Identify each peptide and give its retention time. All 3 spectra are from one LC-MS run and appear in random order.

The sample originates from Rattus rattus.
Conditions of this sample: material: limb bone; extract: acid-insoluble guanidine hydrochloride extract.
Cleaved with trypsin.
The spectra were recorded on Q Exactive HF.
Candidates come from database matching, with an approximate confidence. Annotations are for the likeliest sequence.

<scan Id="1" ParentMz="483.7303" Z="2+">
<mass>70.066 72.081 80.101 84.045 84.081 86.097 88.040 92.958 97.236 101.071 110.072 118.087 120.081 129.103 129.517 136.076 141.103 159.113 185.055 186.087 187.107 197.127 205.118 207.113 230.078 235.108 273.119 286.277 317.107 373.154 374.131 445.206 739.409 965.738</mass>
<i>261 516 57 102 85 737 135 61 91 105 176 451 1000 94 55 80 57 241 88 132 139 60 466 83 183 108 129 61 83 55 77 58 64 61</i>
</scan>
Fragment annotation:
  118.087 y1
  205.118 y2
  230.078 b2
  317.107 b3
  374.131 b4
  187.107 y2-H2O
  88.040 a1
  186.087 internal-GQ
  207.113 internal-FS-CO
  235.108 internal-FS
  273.119 internal-SGQ
  72.081 V immonium
  84.045 Q-NH3 immonium
  86.097 L/I immonium
  101.071 Q immonium
  120.081 F immonium
Peptide call: DNSGQIFSV - high, 98%
RT (min): 54.9

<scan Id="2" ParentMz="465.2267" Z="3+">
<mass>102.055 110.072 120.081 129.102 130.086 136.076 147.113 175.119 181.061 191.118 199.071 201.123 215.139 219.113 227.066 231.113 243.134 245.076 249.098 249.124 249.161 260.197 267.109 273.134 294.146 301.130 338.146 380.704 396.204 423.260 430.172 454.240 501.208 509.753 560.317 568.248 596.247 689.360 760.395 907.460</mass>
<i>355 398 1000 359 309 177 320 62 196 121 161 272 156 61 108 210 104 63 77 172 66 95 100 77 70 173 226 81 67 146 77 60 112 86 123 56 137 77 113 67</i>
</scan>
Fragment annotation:
  147.113 y1
  260.197 y2
  423.260 y3
  560.317 y4
  689.360 y5
  760.395 y6
  380.704 y6++
  907.460 y7
  454.240 y7++
  245.076 b2
  129.102 y1-H2O
  130.086 y1-NH3
  509.753 y8-H2O++
  227.066 b2-H2O
  102.055 a1
  191.118 internal-FA-CO
  215.139 internal-LE-CO
  219.113 internal-FA
  243.134 internal-LE
  249.098 internal-EH-H2O
  267.109 internal-EH
  273.134 internal-HY-CO
  301.130 internal-HY
  338.146 internal-AEH
  430.172 internal-EHY
  501.208 internal-AEHY
  110.072 H immonium
  120.081 F immonium
  136.076 Y immonium
Peptide call: EDLEFAEHYLK - high, 99%
RT (min): 43.9

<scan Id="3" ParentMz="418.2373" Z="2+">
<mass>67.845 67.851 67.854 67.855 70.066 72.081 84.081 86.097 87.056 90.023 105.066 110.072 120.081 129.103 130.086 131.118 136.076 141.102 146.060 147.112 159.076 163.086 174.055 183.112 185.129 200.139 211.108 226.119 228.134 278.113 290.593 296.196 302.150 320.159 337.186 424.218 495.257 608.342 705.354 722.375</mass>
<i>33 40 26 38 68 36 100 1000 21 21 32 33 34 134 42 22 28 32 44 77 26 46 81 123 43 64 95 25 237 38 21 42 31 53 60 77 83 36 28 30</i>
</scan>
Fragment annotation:
  147.112 y1
  337.186 y2
  424.218 y3
  495.257 y4
  608.342 y5
  722.375 y6
  228.134 b2
  129.103 y1-H2O
  130.086 y1-NH3
  320.159 y2-NH3
  705.354 y6-NH3
  211.108 b2-NH3
  200.139 a2
  159.076 internal-AS
  185.129 internal-LA
  278.113 internal-SW[+3.9949]
  84.081 K-NH3 immonium
  86.097 L/I immonium
  87.056 N immonium
Peptide call: LNLASW[+3.9949]K - fairly high, 90%
RT (min): 38.4